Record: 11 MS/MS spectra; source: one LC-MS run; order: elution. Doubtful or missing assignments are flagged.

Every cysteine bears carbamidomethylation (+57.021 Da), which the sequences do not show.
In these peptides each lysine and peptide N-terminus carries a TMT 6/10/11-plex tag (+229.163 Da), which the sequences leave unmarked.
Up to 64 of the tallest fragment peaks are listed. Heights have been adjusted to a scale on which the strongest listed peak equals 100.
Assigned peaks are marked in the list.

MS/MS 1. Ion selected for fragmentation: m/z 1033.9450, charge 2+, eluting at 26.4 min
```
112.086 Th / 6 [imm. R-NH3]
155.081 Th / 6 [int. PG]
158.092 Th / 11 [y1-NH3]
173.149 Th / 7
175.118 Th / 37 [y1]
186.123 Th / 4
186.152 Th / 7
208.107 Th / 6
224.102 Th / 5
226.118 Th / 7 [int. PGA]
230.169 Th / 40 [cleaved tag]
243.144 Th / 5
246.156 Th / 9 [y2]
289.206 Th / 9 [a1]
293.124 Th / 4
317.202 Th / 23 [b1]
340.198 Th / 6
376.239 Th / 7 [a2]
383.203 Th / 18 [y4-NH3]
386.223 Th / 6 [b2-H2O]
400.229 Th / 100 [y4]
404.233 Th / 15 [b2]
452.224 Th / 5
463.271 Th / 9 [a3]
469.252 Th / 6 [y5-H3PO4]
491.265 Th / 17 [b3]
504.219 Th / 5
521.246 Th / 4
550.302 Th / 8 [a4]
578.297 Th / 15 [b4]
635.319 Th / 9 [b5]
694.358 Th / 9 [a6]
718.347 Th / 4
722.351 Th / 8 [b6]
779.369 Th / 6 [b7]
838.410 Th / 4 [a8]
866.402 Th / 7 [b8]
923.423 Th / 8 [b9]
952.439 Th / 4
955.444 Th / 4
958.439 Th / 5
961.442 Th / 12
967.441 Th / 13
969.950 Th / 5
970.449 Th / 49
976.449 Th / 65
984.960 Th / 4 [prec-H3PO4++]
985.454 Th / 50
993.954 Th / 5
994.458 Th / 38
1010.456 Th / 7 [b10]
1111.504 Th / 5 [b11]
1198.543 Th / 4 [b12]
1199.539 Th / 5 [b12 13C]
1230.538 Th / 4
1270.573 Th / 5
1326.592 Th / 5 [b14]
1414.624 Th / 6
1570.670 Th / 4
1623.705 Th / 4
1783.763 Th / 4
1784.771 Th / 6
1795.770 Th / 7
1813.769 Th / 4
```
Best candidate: SSSSGSGSGSTSAGSSS(ph)PGAR (fairly high); or SSSSGSGSGSTS(ph)AGSSSPGAR (very low)
These differ only in where the modification sits.
Mods: phosphorylation on S17 | Chemical formula: C72[13C]4H129N25[15N]O39P | Calculated monoisotopic mass: 2065.8752 Da

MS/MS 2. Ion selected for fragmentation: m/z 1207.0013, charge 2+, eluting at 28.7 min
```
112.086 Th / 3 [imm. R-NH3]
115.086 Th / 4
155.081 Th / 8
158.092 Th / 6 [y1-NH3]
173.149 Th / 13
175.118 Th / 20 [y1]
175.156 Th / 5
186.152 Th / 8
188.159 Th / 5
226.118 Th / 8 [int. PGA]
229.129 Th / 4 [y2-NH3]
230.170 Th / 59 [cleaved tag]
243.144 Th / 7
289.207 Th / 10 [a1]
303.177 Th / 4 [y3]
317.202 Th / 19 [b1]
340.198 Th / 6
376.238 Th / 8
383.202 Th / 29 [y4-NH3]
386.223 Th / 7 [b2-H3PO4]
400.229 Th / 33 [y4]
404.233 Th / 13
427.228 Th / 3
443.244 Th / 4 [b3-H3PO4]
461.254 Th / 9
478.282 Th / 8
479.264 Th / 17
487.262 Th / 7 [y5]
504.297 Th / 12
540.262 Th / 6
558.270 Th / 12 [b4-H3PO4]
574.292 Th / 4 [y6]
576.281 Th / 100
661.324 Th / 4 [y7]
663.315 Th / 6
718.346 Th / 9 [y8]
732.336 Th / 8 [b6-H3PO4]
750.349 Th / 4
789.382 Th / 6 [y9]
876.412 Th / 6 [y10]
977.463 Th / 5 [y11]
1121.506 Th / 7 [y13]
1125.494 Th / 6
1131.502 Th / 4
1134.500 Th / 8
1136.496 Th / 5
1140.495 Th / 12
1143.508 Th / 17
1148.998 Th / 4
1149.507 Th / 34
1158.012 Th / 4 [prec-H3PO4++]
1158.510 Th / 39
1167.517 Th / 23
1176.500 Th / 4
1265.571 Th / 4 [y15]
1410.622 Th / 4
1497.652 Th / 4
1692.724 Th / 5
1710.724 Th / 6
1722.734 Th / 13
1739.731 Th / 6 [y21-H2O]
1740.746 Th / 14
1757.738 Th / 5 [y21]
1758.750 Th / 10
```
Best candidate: SS(ph)GN(deam)SSSSGSGSGSTSAGSSSPGAR (fairly high)
Mods: phosphorylation on S2 and deamidation on N4 | Chemical formula: C84[13C]4H147N29[15N]O47P | Calculated monoisotopic mass: 2411.9877 Da

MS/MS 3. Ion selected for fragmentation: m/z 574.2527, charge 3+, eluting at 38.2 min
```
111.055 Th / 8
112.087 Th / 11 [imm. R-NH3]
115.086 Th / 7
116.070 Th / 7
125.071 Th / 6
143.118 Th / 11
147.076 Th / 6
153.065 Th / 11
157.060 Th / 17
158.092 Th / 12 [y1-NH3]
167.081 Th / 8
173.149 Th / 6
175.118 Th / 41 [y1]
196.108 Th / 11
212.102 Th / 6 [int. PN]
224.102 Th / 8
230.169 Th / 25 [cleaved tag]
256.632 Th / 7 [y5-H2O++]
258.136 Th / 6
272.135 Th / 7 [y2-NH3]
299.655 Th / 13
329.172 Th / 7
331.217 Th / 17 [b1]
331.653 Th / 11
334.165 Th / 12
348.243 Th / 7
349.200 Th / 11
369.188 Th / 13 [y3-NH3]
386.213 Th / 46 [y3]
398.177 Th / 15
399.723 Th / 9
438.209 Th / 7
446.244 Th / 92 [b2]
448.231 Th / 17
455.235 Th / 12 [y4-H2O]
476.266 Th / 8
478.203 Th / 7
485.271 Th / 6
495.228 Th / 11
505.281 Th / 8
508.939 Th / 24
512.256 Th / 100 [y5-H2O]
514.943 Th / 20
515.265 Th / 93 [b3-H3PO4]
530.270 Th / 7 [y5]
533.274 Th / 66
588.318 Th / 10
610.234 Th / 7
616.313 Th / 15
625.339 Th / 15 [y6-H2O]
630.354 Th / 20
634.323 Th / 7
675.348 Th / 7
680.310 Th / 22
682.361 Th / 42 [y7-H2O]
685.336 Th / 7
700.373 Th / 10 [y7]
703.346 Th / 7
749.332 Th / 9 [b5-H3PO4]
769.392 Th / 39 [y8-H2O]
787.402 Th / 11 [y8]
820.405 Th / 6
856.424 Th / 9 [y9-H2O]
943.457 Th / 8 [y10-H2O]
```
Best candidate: TN(deam)S(ph)M(ox)SSSGLGSPNR (low); or TNSM(ox)SSSGLGS(ph)PNR via the M+1 peak (very low)

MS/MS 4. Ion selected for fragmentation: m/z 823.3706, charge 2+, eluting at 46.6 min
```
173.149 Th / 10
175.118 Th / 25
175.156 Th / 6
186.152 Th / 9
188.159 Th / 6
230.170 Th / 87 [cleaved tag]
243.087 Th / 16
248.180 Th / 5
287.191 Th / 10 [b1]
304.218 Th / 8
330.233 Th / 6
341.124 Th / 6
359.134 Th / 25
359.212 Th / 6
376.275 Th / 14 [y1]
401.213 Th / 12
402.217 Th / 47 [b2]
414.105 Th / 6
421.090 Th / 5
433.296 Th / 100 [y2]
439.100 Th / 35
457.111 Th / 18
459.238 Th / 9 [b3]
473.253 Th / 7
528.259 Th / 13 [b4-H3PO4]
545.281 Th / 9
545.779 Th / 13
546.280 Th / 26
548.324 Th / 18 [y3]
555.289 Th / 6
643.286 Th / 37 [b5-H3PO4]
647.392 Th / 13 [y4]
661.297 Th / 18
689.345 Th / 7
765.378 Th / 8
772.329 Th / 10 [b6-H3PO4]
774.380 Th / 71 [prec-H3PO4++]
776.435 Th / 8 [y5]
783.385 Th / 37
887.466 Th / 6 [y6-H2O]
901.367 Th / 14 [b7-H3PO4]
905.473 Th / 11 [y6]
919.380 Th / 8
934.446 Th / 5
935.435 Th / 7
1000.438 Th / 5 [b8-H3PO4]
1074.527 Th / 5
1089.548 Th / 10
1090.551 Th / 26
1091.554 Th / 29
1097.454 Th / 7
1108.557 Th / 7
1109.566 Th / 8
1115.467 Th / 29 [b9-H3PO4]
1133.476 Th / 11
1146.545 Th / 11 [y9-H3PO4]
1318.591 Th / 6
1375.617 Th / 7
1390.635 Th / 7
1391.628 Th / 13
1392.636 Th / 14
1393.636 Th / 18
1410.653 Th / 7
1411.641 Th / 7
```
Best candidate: GDGS(ph)DEEVDGK (high)
Mods: phosphorylation on S4 | Chemical formula: C58[13C]8H107N14[15N]2O30P | Calculated monoisotopic mass: 1644.7286 Da

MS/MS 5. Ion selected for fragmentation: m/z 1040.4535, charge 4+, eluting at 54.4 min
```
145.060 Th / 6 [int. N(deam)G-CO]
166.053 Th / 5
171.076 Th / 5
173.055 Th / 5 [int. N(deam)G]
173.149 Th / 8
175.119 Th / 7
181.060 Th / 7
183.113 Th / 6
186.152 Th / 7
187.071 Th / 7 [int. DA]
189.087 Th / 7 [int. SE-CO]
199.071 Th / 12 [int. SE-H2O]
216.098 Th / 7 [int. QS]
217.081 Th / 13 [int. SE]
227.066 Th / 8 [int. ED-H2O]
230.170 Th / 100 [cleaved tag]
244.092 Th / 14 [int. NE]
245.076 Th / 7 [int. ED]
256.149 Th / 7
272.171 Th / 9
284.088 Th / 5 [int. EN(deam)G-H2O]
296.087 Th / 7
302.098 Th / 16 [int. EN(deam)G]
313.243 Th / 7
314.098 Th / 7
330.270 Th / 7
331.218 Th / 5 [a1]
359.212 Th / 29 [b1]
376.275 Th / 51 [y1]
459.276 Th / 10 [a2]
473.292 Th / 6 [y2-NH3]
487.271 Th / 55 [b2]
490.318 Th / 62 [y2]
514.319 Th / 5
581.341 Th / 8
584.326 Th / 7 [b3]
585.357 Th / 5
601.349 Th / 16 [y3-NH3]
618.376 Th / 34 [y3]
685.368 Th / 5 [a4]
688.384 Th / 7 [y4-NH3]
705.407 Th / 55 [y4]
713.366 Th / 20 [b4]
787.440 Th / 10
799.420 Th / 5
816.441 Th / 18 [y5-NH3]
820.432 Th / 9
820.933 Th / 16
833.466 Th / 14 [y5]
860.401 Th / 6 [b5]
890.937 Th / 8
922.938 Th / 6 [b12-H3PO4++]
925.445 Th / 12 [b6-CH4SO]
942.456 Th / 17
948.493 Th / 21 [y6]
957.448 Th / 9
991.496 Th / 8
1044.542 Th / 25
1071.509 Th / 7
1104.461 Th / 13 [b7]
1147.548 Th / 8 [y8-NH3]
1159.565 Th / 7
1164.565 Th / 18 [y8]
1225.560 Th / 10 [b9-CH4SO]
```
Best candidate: EQPEM(ox)EDANS(ph)EKS(ph)INEEN(deam)GEVSEDQSQNK (low); or EQPEM(ox)EDANS(ph)EKS(ph)INEENGEVSEDQSQNK via the M+1 peak (very low); or EQPEM(ox)EDANS(ph)EKS(ph)IN(deam)EENGEVSEDQSQNK (very low)
The extra dalton could be deamidation or an isotope peak.

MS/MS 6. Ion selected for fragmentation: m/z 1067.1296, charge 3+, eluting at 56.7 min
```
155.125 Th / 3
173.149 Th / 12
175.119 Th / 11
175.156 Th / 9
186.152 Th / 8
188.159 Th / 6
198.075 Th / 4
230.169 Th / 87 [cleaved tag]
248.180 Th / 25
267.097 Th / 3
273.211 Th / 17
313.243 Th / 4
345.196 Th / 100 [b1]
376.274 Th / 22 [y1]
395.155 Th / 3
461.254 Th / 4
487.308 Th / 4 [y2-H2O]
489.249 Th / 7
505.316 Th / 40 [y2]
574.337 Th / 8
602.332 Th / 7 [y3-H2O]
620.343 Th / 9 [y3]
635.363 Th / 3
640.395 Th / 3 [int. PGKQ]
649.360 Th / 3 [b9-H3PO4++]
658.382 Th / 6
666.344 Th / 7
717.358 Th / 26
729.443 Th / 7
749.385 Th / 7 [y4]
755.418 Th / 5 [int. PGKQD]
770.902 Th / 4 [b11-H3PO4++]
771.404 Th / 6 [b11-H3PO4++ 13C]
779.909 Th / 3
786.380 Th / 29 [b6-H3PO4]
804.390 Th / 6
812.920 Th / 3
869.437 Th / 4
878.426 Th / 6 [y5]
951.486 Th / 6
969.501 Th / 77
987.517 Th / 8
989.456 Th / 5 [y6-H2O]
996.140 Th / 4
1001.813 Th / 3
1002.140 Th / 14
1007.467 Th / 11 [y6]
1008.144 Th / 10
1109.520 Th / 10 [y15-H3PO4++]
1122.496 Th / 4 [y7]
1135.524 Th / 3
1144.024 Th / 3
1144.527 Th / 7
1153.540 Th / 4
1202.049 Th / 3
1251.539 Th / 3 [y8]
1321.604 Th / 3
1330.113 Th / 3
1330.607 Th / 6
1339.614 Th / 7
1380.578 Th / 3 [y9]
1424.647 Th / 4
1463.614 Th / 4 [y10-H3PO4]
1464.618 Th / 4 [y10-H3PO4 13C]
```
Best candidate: N(deam)GS(ph)LDSPGKQDT(ph)EEDEEEDEK (fairly high)
Mods: deamidation on N1, phosphorylation on S3 and phosphorylation on T12 | Chemical formula: C116[13C]12H204N27[15N]3O60P2 | Calculated monoisotopic mass: 3198.3623 Da

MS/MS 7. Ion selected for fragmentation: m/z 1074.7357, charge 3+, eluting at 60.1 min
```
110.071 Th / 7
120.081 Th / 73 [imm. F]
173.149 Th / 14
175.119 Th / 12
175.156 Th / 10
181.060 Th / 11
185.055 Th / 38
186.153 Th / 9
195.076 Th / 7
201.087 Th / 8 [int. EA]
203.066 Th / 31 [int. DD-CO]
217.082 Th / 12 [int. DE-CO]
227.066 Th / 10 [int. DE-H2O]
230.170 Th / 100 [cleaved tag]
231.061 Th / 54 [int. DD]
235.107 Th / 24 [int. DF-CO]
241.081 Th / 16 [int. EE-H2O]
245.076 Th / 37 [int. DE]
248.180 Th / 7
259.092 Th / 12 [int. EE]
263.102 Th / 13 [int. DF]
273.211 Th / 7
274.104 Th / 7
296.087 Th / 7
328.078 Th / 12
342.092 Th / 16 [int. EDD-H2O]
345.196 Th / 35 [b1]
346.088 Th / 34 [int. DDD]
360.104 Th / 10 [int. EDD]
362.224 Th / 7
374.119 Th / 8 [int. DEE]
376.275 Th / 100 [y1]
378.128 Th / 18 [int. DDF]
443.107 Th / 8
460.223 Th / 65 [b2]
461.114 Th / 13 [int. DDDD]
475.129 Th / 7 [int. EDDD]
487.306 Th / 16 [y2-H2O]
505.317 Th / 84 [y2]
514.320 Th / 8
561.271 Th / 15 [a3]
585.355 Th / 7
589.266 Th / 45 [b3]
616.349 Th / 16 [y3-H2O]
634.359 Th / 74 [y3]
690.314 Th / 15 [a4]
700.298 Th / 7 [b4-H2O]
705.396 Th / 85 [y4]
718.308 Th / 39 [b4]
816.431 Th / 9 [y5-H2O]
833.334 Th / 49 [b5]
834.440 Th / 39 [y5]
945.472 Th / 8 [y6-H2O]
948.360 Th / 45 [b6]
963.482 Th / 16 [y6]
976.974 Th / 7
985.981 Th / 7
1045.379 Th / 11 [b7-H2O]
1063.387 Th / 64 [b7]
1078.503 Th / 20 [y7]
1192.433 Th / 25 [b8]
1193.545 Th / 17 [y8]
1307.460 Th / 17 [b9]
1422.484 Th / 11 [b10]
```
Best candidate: DDEEDDDEDDDDDDFDDEEAEEK (high)
Mods: only the fixed ones | Chemical formula: C121[13C]8H182N26[15N]2O68 | Calculated monoisotopic mass: 3221.1853 Da

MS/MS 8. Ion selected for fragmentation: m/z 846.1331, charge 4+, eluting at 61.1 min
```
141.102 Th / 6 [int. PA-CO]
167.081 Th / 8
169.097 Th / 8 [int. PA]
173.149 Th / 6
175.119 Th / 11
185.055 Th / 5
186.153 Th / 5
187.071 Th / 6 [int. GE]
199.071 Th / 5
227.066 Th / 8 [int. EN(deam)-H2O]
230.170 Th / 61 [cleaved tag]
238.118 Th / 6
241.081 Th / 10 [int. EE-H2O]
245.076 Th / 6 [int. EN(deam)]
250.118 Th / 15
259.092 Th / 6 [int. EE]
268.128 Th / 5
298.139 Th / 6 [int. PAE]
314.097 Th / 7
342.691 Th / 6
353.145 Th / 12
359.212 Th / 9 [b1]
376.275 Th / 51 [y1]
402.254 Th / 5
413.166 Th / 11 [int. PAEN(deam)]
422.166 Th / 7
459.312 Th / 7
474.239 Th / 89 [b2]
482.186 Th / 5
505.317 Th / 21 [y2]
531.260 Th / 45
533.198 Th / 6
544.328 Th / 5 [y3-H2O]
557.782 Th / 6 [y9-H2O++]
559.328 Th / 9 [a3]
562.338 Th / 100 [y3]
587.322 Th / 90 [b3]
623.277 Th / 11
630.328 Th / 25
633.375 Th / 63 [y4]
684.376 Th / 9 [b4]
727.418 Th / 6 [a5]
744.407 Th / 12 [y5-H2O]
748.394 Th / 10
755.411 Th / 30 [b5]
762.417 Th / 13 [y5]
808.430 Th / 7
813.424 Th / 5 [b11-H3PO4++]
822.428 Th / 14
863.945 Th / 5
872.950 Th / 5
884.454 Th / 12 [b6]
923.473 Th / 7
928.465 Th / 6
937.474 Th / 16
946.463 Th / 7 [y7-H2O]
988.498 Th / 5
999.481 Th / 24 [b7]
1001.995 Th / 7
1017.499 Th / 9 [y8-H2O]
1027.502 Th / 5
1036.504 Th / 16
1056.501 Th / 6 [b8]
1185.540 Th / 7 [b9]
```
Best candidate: EDLPAEN(deam)GET(ph)KT(ph)EESPASDEAGEK (fairly high)
Mods: deamidation on N7, phosphorylation on T10 and phosphorylation on T12 | Chemical formula: C126[13C]12H222N29[15N]3O61P2 | Calculated monoisotopic mass: 3380.5042 Da

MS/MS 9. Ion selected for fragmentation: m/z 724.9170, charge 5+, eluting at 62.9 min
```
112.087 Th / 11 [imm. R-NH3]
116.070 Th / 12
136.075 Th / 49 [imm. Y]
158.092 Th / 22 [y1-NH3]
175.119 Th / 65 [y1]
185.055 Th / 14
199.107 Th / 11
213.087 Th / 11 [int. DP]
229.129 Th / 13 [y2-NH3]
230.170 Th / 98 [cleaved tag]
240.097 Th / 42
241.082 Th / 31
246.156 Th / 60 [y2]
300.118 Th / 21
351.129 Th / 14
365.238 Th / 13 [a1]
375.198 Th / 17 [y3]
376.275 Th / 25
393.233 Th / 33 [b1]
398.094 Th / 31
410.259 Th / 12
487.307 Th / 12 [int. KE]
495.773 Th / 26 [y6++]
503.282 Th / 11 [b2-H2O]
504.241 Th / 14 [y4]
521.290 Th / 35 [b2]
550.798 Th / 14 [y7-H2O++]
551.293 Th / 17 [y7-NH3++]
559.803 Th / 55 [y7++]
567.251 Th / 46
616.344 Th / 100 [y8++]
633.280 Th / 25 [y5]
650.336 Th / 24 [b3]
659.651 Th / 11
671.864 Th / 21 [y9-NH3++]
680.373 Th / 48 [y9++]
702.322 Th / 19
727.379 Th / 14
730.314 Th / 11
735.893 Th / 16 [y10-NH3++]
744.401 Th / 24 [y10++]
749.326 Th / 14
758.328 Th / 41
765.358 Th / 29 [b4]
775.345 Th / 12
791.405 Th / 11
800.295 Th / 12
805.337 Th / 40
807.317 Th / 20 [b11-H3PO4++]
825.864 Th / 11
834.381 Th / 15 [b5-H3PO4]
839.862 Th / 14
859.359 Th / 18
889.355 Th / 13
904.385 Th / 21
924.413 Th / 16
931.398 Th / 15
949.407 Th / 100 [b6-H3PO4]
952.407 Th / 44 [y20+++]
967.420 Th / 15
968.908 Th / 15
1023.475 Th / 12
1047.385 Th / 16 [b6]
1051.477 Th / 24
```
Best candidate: YQEDS(ph)DPERS(ph)DYEEQQLQKEEEAR via the M+1 peak (fairly high); or YQEDS(ph)DPERSDY(ph)EEQQLQKEEEAR via the M+1 peak (very low)
These differ only in where the modification sits.
Mods: phosphorylation on S5 and phosphorylation on S10 | Chemical formula: C139[13C]8H227N37[15N]2O63P2 | Calculated monoisotopic mass: 3618.5442 Da

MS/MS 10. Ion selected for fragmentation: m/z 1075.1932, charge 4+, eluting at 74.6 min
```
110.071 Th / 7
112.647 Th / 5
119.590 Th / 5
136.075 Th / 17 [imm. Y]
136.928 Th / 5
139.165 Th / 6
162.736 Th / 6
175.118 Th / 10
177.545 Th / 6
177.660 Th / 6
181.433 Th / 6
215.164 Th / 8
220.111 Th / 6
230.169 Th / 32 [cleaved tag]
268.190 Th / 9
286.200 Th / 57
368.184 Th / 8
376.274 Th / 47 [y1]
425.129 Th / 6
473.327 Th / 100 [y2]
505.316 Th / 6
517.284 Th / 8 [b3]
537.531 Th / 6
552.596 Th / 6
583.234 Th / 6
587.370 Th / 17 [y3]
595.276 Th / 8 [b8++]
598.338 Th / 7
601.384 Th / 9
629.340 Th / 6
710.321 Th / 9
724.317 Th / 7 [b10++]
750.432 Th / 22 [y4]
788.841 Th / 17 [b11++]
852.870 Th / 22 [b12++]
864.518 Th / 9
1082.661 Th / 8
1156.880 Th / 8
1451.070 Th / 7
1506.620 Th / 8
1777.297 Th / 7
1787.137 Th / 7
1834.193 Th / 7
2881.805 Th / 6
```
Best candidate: TGEEREEEEEEQIS(ph)ES(ph)ES(ph)EDEENEIIYNPK (low)

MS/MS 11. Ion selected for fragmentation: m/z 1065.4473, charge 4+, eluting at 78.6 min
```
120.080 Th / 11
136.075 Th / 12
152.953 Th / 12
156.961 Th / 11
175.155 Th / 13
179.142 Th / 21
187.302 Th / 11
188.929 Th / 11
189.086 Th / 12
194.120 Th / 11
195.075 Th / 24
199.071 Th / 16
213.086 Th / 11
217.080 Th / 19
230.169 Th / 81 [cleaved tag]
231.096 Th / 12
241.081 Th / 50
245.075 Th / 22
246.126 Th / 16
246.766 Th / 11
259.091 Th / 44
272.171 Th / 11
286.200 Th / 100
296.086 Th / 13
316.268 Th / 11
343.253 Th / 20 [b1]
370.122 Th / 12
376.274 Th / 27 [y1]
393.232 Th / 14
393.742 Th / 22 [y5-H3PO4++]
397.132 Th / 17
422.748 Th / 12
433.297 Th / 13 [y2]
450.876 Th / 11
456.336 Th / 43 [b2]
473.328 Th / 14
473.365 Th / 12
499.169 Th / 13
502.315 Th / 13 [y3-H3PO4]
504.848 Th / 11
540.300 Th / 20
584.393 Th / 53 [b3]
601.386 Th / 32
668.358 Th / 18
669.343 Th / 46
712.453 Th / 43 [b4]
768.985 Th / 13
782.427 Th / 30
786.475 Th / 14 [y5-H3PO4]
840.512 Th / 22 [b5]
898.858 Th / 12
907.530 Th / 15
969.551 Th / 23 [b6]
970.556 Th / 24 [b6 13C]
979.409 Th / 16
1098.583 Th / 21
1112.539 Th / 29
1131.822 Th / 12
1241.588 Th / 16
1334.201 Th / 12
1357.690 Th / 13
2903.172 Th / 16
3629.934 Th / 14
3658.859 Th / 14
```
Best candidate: LLQQQEEEEACLEEEEEEEDS(ph)DEEDQRS(ph)GK via the M+1 peak (fairly high)
Mods: phosphorylation on S21 and phosphorylation on S28 | Chemical formula: C159[13C]8H265N41[15N]2O80P2S | Calculated monoisotopic mass: 4256.7395 Da

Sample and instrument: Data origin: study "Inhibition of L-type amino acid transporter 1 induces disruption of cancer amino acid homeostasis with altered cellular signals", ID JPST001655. Derived from Homo sapiens. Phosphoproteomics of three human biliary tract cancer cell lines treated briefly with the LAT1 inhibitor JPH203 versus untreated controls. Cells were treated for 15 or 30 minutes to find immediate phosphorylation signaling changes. Experimental condition: material: biliary tract cancer cells; strain: KKU-100; time: 15 min; extract: Fe(III)-IMAC phosphopeptide enrichment. The proteins were cleaved with trypsin. The data come from Q Exactive.